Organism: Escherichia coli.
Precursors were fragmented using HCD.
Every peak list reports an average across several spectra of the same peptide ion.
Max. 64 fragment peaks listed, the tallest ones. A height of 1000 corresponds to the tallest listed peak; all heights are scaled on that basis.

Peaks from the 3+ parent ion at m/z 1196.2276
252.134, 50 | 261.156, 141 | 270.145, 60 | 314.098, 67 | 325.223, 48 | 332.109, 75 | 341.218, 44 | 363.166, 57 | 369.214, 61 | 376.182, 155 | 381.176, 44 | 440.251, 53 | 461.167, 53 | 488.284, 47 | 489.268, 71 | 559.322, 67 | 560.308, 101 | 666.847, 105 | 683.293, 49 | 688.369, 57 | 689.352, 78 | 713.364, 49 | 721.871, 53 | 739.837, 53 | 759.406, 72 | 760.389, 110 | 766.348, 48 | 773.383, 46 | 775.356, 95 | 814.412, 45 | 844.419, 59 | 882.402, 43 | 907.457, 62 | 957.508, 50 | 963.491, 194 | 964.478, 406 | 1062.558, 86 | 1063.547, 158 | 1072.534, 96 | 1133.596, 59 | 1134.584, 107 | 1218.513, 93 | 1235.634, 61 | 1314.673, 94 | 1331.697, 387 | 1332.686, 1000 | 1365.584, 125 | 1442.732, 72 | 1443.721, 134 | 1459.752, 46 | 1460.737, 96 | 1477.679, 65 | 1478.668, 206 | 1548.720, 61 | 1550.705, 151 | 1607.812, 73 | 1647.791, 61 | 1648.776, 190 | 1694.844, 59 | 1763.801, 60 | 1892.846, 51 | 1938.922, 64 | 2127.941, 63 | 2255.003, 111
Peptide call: KPVN(+0.98)SWTC(+57.02)EDFLAVDESFQPTAVGFAEALN(+0.98)NK
Est. probability: 0.95
Could also be: none
PTMs: deamidation on N4, carbamidomethylation on C8 and deamidation on N30
Chemical formula: C160H236N38O54S
From protein: Acid stress chaperone HdeA (hdeA, P0AES9)
Protein positions: 32-63
Residues the ladder does not order: K1-V3, S5-W6, C8-D10, N31-K32
Fragment annotation: 261.156: y2, 376.182: y3, 489.268: y4, 560.308: y5, 689.352: y6, 760.389: y7, 907.457: y8, 964.478: y9, 1063.547: y10, 1134.584: y11, 1235.634: y12, 1332.686: y13, 666.847: y13(2+), 1460.737: y14, 1607.812: y15, 1694.844: y16, 1938.922: y18, 325.223: b3, 440.251: b4, 713.364: b6, 814.412: b7, 1218.513: b10, 1365.584: b11, 683.293: b11(2+), 1478.668: b12, 739.837: b12(2+), 775.356: b13(2+), 1648.776: b14, 1763.801: b15, 882.402: b15(2+), 1892.846: b16, 2255.003: b19, 1314.673: y13-H2O, 1442.732: y14-H2O, 1443.721: y14-NH3, 721.871: y14-H2O(2+), 766.348: b13-H2O(2+), 252.134: internal-PTA-H2O, 270.145: internal-PTA, 314.098: internal-DES-H2O, 332.109: internal-DES, 363.166: internal-SFQ, 369.214: internal-PTAV